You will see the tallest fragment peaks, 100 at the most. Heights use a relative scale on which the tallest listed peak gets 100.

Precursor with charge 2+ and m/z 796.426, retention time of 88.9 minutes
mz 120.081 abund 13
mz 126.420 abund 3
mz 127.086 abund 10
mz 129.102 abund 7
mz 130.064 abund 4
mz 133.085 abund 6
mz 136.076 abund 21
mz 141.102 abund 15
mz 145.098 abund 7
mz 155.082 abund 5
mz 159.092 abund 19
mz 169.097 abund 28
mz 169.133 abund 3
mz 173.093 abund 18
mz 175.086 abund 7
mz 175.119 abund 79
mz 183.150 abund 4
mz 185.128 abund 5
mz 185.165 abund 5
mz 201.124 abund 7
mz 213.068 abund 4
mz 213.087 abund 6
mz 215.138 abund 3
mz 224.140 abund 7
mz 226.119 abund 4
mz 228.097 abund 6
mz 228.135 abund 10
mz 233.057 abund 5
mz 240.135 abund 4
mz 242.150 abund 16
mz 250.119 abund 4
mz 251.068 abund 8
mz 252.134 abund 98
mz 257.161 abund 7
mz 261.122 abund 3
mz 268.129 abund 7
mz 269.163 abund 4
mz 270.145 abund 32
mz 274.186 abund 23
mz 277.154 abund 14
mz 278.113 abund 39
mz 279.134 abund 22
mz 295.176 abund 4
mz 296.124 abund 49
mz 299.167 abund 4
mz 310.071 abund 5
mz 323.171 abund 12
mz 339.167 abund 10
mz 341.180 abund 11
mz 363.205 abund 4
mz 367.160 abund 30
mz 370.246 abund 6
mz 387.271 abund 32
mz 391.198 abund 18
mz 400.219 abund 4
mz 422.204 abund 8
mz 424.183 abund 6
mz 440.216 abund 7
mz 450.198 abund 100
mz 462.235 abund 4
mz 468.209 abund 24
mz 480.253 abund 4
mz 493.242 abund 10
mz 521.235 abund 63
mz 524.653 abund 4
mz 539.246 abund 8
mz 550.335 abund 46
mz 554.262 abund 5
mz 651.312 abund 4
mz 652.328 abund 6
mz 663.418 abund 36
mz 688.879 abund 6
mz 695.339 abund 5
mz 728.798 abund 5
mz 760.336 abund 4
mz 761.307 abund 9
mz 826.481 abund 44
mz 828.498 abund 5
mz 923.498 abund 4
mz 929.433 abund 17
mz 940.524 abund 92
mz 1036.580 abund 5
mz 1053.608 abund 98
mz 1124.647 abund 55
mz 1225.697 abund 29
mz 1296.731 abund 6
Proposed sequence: [-17.0265]-QSPATALNYLYLVR, 99%
PTMs: cyclisation to pyroglutamate on the N-terminus; Matched intensity: 82%; Cleavages seen: 11 of 13; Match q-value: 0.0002; Protein: Nuclear pore protein (PTSG_11587, F2TWJ9); Location: 480-493; Organism: Salpingoeca rosetta; Measured neutral mass: 1590.837 Da; Order taken from the database: Q1-P3
Annotated peaks:
* 175.119 = y1+
* 274.186 = y2+
* 387.271 = y3+
* 550.335 = y4+
* 663.418 = y5+
* 826.481 = y6+
* 940.524 = y7+
* 1053.608 = y8+
* 1124.647 = y9+
* 1225.697 = y10+
* 1296.731 = y11+
* 296.124 = b3+
* 367.160 = b4+
* 468.209 = b5+
* 539.246 = b6+
* 652.328 = b7+
* 929.433 = b9+
* 257.161 = y2-NH3+
* 370.246 = y3-NH3+
* 923.498 = y7-NH3+
* 1036.580 = y8-NH3+
* 688.879 = y12-NH3++
* 278.113 = b3-H2O+
* 450.198 = b5-H2O+
* 521.235 = b6-H2O+
* 268.129 = a3+
* 339.167 = a4+
* 440.216 = a5+
* 141.102 = internal-PA-CO
* 145.098 = internal-AT-CO
* 155.082 = internal-AT-H2O
* 169.097 = internal-PA
* 173.093 = internal-AT
* 185.128 = internal-AL
* 228.135 = internal-LN
* 252.134 = internal-PAT-H2O
* 270.145 = internal-PAT
* 277.154 = internal-YL
* 341.180 = internal-PATA
* 391.198 = internal-LNY
* 400.219 = internal-TALN
* 462.235 = internal-ALNY
* 554.262 = internal-NYLY
* 136.076 = imm. Y

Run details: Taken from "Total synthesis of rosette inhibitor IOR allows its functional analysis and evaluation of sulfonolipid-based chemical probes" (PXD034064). The proteins were cleaved with trypsin.